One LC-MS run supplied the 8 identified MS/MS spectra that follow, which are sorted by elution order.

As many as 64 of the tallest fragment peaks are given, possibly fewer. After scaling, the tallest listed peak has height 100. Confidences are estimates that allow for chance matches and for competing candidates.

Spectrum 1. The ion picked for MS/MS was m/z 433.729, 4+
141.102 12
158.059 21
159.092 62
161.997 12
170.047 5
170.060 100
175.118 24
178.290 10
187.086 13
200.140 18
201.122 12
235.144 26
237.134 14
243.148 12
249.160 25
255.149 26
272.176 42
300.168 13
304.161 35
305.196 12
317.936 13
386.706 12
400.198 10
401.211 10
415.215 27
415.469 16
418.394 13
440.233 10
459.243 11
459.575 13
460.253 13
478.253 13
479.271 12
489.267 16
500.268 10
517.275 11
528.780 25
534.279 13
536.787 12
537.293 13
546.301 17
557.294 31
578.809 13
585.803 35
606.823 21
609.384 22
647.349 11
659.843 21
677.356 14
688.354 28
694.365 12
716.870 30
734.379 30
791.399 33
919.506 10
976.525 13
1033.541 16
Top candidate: WIYVHK(gg)GSTK(gg)ER
Certainty: 0.90
Chemical formula: C77H118N24O22 | Share of listed intensity explained: 36% | Cleavages seen: 9 of 11 | Residues whose order the peaks leave open: W1-I2, Y3-V4
Peak labels:
141.102 12 ?
158.059 21 ?
159.092 62 immonium W
161.997 12 ?
170.047 5 ?
170.060 100 ?
175.118 24 y1
178.290 10 ?
187.086 13 ?
200.140 18 ?
201.122 12 ?
235.144 26 ?
237.134 14 ?
243.148 12 ?
249.160 25 ?
255.149 26 ?
272.176 42 a2
300.168 13 b2
304.161 35 y2
305.196 12 ?
317.936 13 ?
386.706 12 ?
400.198 10 int. YVH
401.211 10 ?
415.215 27 ?
415.469 16 ?
418.394 13 ?
440.233 10 ?
459.243 11 ?
459.575 13 ?
460.253 13 ?
478.253 13 y10^3
479.271 12 int. VHK(gg)
489.267 16 ?
500.268 10 ?
517.275 11 y7^2
528.780 25 ?
534.279 13 b8-H2O^2
536.787 12 ?
537.293 13 ?
546.301 17 y3
557.294 31 ?
578.809 13 ?
585.803 35 y8^2
606.823 21 ?
609.384 22 ?
647.349 11 y4
659.843 21 ?
677.356 14 ?
688.354 28 ?
694.365 12 ?
716.870 30 y10^2
734.379 30 y5
791.399 33 y6
919.506 10 ?
976.525 13 ?
1033.541 16 y7

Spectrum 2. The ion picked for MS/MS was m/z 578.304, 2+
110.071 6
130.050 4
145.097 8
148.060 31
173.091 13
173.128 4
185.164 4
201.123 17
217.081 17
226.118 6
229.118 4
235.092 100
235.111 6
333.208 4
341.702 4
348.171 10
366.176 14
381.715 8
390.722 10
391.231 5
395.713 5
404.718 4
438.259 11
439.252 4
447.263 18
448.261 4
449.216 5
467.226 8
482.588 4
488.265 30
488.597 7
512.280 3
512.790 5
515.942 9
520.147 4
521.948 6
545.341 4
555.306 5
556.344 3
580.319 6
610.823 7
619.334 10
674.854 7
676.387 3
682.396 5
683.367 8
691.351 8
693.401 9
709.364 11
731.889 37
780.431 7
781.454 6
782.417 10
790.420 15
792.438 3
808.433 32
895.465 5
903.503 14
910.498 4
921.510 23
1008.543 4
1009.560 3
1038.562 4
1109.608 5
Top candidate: EVHTK(gg)VISE
Certainty: 0.99
Chemical formula: C49H82N14O18 | Share of listed intensity explained: 53% | Cleavages seen: 7 of 8 | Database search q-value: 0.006 | Residues whose order the peaks leave open: E1-V2
Peak labels:
110.071 6 immonium H
130.050 4 y1-H2O
145.097 8 ?
148.060 31 y1
173.091 13 ?
173.128 4 ?
185.164 4 ?
201.123 17 a2
217.081 17 y2-H2O
226.118 6 ?
229.118 4 b2
235.092 100 y2
235.111 6 ?
333.208 4 ?
341.702 4 ?
348.171 10 y3
366.176 14 b3
381.715 8 ?
390.722 10 ?
391.231 5 ?
395.713 5 y6^2
404.718 4 b6^2
438.259 11 ?
439.252 4 ?
447.263 18 ?
448.261 4 ?
449.216 5 b4-H2O
467.226 8 b4
482.588 4 ?
488.265 30 ?
488.597 7 ?
512.280 3 ?
512.790 5 ?
515.942 9 ?
520.147 4 ?
521.948 6 ?
545.341 4 ?
555.306 5 ?
556.344 3 int. TK(gg)VI
580.319 6 int. VHTK(gg)
610.823 7 ?
619.334 10 ?
674.854 7 ?
676.387 3 ?
682.396 5 ?
683.367 8 ?
691.351 8 b5-H2O
693.401 9 ?
709.364 11 b5
731.889 37 ?
780.431 7 a6
781.454 6 ?
782.417 10 ?
790.420 15 y6
792.438 3 ?
808.433 32 b6
895.465 5 ?
903.503 14 b7-H2O
910.498 4 ?
921.510 23 b7
1008.543 4 b8
1009.560 3 ?
1038.562 4 ?
1109.608 5 ?

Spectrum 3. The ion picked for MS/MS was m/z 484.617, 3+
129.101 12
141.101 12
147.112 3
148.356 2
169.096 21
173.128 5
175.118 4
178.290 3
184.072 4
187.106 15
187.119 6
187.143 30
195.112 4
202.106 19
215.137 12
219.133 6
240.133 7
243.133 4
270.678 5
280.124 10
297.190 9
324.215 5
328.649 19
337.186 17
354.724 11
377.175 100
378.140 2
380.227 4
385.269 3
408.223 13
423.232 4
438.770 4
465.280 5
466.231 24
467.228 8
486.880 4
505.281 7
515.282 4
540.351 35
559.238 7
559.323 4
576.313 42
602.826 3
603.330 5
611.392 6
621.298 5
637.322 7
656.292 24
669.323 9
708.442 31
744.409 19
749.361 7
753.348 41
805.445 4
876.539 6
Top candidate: APAPAPAPAPAPAKPK
Certainty: 0.98
Chemical formula: C68H110N18O17 | Share of listed intensity explained: 40% | Cleavages seen: 10 of 15 | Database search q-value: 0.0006 | Residues whose order the peaks leave open: A1-P2, P8-A9, P12-P15
Peak labels:
129.101 12 y1-H2O
141.101 12 a2
147.112 3 y1
148.356 2 ?
169.096 21 b2
173.128 5 ?
175.118 4 ?
178.290 3 ?
184.072 4 ?
187.106 15 ?
187.119 6 ?
187.143 30 ?
195.112 4 ?
202.106 19 ?
215.137 12 ?
219.133 6 ?
240.133 7 b3
243.133 4 ?
270.678 5 y5^2
280.124 10 ?
297.190 9 int. PAK
324.215 5 ?
328.649 19 ?
337.186 17 b4
354.724 11 y7^2
377.175 100 ?
378.140 2 ?
380.227 4 a5
385.269 3 ?
408.223 13 b5
423.232 4 ?
438.770 4 y9^2
465.280 5 int. PAPAK
466.231 24 ?
467.228 8 ?
486.880 4 ?
505.281 7 b6
515.282 4 ?
540.351 35 y5
559.238 7 ?
559.323 4 ?
576.313 42 b7
602.826 3 ?
603.330 5 ?
611.392 6 y6
621.298 5 ?
637.322 7 ?
656.292 24 ?
669.323 9 ?
708.442 31 y7
744.409 19 b9
749.361 7 ?
753.348 41 ?
805.445 4 ?
876.539 6 y9

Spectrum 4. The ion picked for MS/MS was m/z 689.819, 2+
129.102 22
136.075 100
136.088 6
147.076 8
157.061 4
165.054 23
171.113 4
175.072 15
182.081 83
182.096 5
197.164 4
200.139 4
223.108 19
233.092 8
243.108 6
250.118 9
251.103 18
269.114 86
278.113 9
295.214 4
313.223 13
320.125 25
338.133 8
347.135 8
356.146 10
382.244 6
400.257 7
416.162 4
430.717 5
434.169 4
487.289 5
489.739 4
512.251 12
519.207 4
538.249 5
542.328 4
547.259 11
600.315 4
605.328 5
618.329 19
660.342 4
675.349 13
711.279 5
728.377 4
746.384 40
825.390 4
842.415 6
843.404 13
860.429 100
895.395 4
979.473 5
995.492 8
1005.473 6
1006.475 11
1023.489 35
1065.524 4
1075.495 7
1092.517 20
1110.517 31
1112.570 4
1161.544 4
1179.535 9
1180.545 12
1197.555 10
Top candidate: KALSSMGANYSSY
Certainty: 0.99
Chemical formula: C59H91N15O21S | Share of listed intensity explained: 81% | Cleavages seen: 11 of 12 | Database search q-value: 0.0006 | Residues whose order the peaks leave open: K1-A2
Peak labels:
129.102 22 ?
136.075 100 immonium Y
136.088 6 ?
147.076 8 int. SS-CO
157.061 4 int. SS-H2O
165.054 23 ?
171.113 4 ?
175.072 15 int. SS
182.081 83 y1
182.096 5 ?
197.164 4 ?
200.139 4 b2
223.108 19 ?
233.092 8 ?
243.108 6 int. GAN
250.118 9 int. NY-CO
251.103 18 y2-H2O
269.114 86 y2
278.113 9 int. NY
295.214 4 b3-H2O
313.223 13 b3
320.125 25 ?
338.133 8 y3-H2O
347.135 8 int. SMGA
356.146 10 y3
382.244 6 b4-H2O
400.257 7 b4
416.162 4 ?
430.717 5 b9^2
434.169 4 ?
487.289 5 b5
489.739 4 ?
512.251 12 b10^2
519.207 4 y4
538.249 5 ?
542.328 4 ?
547.259 11 b11-NH3^2
600.315 4 b6-H2O
605.328 5 ?
618.329 19 b6
660.342 4 ?
675.349 13 b7
711.279 5 ?
728.377 4 b8-H2O
746.384 40 b8
825.390 4 ?
842.415 6 b9-H2O
843.404 13 b9-NH3
860.429 100 b9
895.395 4 ?
979.473 5 ?
995.492 8 a10
1005.473 6 b10-H2O
1006.475 11 b10-NH3
1023.489 35 b10
1065.524 4 ?
1075.495 7 ?
1092.517 20 b11-H2O
1110.517 31 b11
1112.570 4 ?
1161.544 4 ?
1179.535 9 b12-H2O
1180.545 12 b12-H2O+i
1197.555 10 b12

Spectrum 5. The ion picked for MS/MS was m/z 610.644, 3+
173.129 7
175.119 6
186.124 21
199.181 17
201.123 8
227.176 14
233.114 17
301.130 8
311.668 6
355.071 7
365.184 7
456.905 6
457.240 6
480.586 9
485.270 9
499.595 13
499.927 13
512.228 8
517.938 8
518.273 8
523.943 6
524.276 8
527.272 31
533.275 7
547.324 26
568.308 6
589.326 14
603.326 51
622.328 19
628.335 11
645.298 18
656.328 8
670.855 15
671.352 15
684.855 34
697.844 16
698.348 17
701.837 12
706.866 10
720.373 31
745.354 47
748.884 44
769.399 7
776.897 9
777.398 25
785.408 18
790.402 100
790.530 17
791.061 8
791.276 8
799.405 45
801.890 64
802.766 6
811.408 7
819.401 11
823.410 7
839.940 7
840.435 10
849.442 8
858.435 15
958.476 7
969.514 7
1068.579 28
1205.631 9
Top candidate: GKVEAHFSLVHYAGTVD
Certainty: 0.99
Chemical formula: C83H124N22O25 | Share of listed intensity explained: 44% | Cleavages seen: 11 of 16 | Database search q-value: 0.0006 | Residues whose order the peaks leave open: G1-K2, V3-A5, S8-L9, V16-D17
Peak labels:
173.129 7 int. SL-CO
175.119 6 ?
186.124 21 b2
199.181 17 ?
201.123 8 int. SL
227.176 14 ?
233.114 17 y2
301.130 8 int. HY
311.668 6 b6^2
355.071 7 ?
365.184 7 ?
456.905 6 ?
457.240 6 ?
480.586 9 ?
485.270 9 b5
499.595 13 ?
499.927 13 ?
512.228 8 ?
517.938 8 ?
518.273 8 ?
523.943 6 ?
524.276 8 ?
527.272 31 ?
533.275 7 ?
547.324 26 ?
568.308 6 ?
589.326 14 ?
603.326 51 b11^2
622.328 19 b6
628.335 11 ?
645.298 18 ?
656.328 8 ?
670.855 15 ?
671.352 15 ?
684.855 34 b12^2
697.844 16 ?
698.348 17 ?
701.837 12 ?
706.866 10 ?
720.373 31 b13^2
745.354 47 ?
748.884 44 b14^2
769.399 7 b7
776.897 9 ?
777.398 25 ?
785.408 18 ?
790.402 100 b15-H2O^2
790.530 17 ?
791.061 8 ?
791.276 8 ?
799.405 45 b15^2
801.890 64 ?
802.766 6 ?
811.408 7 ?
819.401 11 ?
823.410 7 ?
839.940 7 b16-H2O^2
840.435 10 b16-NH3^2
849.442 8 ?
858.435 15 ?
958.476 7 ?
969.514 7 b9
1068.579 28 b10
1205.631 9 b11

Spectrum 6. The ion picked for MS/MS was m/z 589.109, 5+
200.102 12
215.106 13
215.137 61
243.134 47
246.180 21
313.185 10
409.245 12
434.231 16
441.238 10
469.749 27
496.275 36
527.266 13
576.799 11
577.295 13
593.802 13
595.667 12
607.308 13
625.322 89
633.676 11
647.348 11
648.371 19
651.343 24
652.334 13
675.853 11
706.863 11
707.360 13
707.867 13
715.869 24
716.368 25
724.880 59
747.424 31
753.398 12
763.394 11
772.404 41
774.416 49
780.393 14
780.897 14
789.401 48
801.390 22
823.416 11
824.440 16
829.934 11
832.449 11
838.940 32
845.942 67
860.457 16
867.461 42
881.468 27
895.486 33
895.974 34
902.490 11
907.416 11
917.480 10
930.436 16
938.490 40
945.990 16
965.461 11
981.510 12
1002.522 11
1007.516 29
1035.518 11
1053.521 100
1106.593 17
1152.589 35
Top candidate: IEAQNKPFDAKTSVFVAEPK(gg)ESYVK selected as M+2
Certainty: 0.85
Also possible: another sequence or form (confidence 0.15)
Chemical formula: C133H207N33O42 | Share of listed intensity explained: 33% | Cleavages seen: 8 of 24 | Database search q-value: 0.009 | Residues whose order the peaks leave open: I1-E2, A3-S13, V14-F15, V16-P19, V24-K25
Peak labels:
200.102 12 ?
215.106 13 ?
215.137 61 a2
243.134 47 b2
246.180 21 y2
313.185 10 ?
409.245 12 y3
434.231 16 y6^2
441.238 10 ?
469.749 27 ?
496.275 36 y4
527.266 13 ?
576.799 11 ?
577.295 13 ?
593.802 13 ?
595.667 12 ?
607.308 13 y5-H2O
625.322 89 y5
633.676 11 ?
647.348 11 ?
648.371 19 ?
651.343 24 ?
652.334 13 ?
675.853 11 ?
706.863 11 b13-H2O^2
707.360 13 b13-NH3^2
707.867 13 b13-NH3^2+i
715.869 24 b13^2
716.368 25 b13^2+i
724.880 59 ?
747.424 31 ?
753.398 12 ?
763.394 11 ?
772.404 41 b20^3
774.416 49 ?
780.393 14 ?
780.897 14 ?
789.401 48 ?
801.390 22 ?
823.416 11 ?
824.440 16 ?
829.934 11 b15-H2O^2
832.449 11 ?
838.940 32 b15^2
845.942 67 ?
860.457 16 ?
867.461 42 y6
881.468 27 ?
895.486 33 ?
895.974 34 ?
902.490 11 ?
907.416 11 ?
917.480 10 ?
930.436 16 ?
938.490 40 ?
945.990 16 ?
965.461 11 ?
981.510 12 ?
1002.522 11 ?
1007.516 29 ?
1035.518 11 ?
1053.521 100 ?
1106.593 17 ?
1152.589 35 ?

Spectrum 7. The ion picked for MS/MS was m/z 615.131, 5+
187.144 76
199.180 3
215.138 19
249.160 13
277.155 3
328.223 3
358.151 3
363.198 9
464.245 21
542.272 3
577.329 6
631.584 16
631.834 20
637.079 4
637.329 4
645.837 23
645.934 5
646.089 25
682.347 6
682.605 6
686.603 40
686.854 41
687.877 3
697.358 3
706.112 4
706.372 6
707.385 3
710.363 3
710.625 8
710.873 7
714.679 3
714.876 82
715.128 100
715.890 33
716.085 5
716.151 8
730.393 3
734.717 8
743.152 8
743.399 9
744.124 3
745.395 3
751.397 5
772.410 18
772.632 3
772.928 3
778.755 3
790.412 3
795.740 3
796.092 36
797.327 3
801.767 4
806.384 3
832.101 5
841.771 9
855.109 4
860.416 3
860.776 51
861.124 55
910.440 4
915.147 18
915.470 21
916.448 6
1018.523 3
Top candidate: TLLYGHAILLRHAHSRMYLSC(cam)LTTSR selected as M+1
Certainty: 0.99
Chemical formula: C135H220N42O36S2 | Share of listed intensity explained: 32% | Cleavages seen: 13 of 25 | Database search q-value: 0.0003 | Residues whose order the peaks leave open: T1-L2, L9-R11, H12-A13, H14-S20, T24-R26
Peak labels:
187.144 76 a2
199.180 3 ?
215.138 19 b2
249.160 13 ?
277.155 3 ?
328.223 3 b3
358.151 3 int. YGH
363.198 9 y3
464.245 21 y4
542.272 3 ?
577.329 6 y5
631.584 16 ?
631.834 20 ?
637.079 4 ?
637.329 4 ?
645.837 23 ?
645.934 5 ?
646.089 25 ?
682.347 6 ?
682.605 6 ?
686.603 40 ?
686.854 41 ?
687.877 3 ?
697.358 3 ?
706.112 4 ?
706.372 6 ?
707.385 3 ?
710.363 3 ?
710.625 8 ?
710.873 7 ?
714.679 3 ?
714.876 82 ?
715.128 100 ?
715.890 33 ?
716.085 5 ?
716.151 8 ?
730.393 3 ?
734.717 8 y18^3
743.152 8 ?
743.399 9 ?
744.124 3 ?
745.395 3 ?
751.397 5 ?
772.410 18 y19^3
772.632 3 ?
772.928 3 ?
778.755 3 b20^3
790.412 3 ?
795.740 3 ?
796.092 36 y20^3
797.327 3 ?
801.767 4 ?
806.384 3 y13^2
832.101 5 b21^3
841.771 9 y21^3
855.109 4 ?
860.416 3 ?
860.776 51 y22^3
861.124 55 ?
910.440 4 y15^2
915.147 18 y23^3
915.470 21 ?
916.448 6 ?
1018.523 3 ?

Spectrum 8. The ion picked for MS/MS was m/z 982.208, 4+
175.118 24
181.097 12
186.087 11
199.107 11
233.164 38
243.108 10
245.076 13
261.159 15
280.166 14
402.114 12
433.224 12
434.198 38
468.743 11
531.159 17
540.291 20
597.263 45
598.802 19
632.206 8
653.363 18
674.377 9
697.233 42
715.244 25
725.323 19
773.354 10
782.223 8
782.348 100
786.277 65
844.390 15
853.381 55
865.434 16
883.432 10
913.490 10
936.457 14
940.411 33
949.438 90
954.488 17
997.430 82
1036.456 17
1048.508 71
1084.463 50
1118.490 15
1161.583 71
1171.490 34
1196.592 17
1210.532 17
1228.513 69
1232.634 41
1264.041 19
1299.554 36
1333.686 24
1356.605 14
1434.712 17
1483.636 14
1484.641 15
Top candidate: FLPTVGGQLETAGQGFSYGK(gg)GSSGGQAGSSGSAGQYGSDR selected as M+1
Certainty: 0.90
Chemical formula: C165H250N50O62 | Share of listed intensity explained: 47% | Cleavages seen: 15 of 39 | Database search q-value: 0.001 | Residues whose order the peaks leave open: F1-L2, P3-Y18, G19-G24, G25-Q26, G37-D39
Peak labels:
175.118 24 y1
181.097 12 int. PT-H2O
186.087 11 int. GQ
199.107 11 int. PT
233.164 38 a2
243.108 10 int. GGQ
245.076 13 ?
261.159 15 b2
280.166 14 ?
402.114 12 ?
433.224 12 ?
434.198 38 y4
468.743 11 ?
531.159 17 ?
540.291 20 ?
597.263 45 y5
598.802 19 ?
632.206 8 ?
653.363 18 ?
674.377 9 ?
697.233 42 ?
715.244 25 ?
725.323 19 y6
773.354 10 ?
782.223 8 ?
782.348 100 y7
786.277 65 ?
844.390 15 ?
853.381 55 y8
865.434 16 ?
883.432 10 ?
913.490 10 ?
936.457 14 ?
940.411 33 y9
949.438 90 ?
954.488 17 ?
997.430 82 y10
1036.456 17 y22^2
1048.508 71 ?
1084.463 50 y11
1118.490 15 ?
1161.583 71 ?
1171.490 34 y12
1196.592 17 ?
1210.532 17 ?
1228.513 69 y13
1232.634 41 ?
1264.041 19 ?
1299.554 36 y14
1333.686 24 ?
1356.605 14 ?
1434.712 17 ?
1483.636 14 ?
1484.641 15 y16

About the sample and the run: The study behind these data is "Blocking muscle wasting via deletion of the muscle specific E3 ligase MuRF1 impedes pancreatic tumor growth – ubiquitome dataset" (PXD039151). organism=Mus musculus. Sample conditions: material: tibialis anterior muscle (pooled); extract: diGly (K-ε-GG) ubiquitin remnant peptide enrichment. The enzyme used for digestion was trypsin. Which instrument and fragmentation? Orbitrap Fusion Lumos and HCD.